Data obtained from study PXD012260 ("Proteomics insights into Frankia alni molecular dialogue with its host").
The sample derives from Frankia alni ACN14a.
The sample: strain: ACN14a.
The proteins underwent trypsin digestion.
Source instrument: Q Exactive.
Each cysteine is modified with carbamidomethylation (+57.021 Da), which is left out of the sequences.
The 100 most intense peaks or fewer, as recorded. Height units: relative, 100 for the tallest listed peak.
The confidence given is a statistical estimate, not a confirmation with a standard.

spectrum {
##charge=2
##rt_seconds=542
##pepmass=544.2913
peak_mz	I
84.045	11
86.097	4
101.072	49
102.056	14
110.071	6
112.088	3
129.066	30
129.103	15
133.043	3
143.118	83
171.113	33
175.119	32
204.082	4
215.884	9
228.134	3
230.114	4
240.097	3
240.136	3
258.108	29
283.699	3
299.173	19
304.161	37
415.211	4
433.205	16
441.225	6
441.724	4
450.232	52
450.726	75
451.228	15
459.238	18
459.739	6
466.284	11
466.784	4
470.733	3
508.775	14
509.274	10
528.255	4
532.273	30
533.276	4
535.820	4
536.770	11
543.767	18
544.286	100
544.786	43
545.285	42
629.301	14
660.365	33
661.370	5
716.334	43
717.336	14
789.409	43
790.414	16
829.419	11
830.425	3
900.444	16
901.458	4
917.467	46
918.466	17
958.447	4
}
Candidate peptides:
1. AVQEKVEER (prob. 0.99)
Modifications: none
Elemental formula: C45H78N14O17
Error: +1.0 ppm
Bonds covered: 8 of 8
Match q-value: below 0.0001
Taxon: Frankia alni
Fragment ions: 84.045 Imm-E-H2O; 101.072 Imm-Q; 102.056 Imm-E; 112.088 Imm-R-NH3; 143.118 a2; 171.113 b2; 175.119 y1; 228.134 internal-VQ; 299.173 b3; 304.161 y2; 433.205 y3; 450.232 y7-H2O^2; 450.726 y7-NH3^2; 451.228 y7-NH3^2 M+1; 459.238 y7^2; 459.739 y7^2 M+1; 508.775 y8^2; 509.274 y8^2 M+1; 532.273 y4; 533.276 y4 M+1; 660.365 y5; 661.370 y5 M+1; 789.409 y6; 790.414 y6 M+1; 900.444 y7-NH3; 917.467 y7; 918.466 y7 M+1
Likely co-fragmented peptide: GAELSTSHER [z=2] - 129.066 b2; 258.108 b3; 528.255 y4; 629.301 y5; 716.334 y6; 829.419 y7